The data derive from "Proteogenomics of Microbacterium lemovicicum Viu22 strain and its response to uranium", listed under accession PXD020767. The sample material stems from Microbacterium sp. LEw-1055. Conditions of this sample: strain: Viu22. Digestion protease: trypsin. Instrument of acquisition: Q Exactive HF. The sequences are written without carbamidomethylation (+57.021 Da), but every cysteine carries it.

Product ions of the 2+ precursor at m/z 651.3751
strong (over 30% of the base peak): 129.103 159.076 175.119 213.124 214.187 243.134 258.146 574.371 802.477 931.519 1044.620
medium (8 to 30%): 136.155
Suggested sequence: SAVIEVEGLTKR
Reliability: 0.99
Formula: C56H100N16O19 | Error: +0.4 ppm | Backbone bonds with an ion: 6 of 11 | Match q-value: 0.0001 | Measured neutral mass: 1300.736 Da | Residues whose order the peaks leave open: S1-A2, V6-E7, G8-K11
Fragment matches: b3 = 258.146, y1 = 175.119, y8 = 931.519, b2 = 159.076, y7 = 802.477, y9 = 1044.620, y5 = 574.371, int IE = 243.134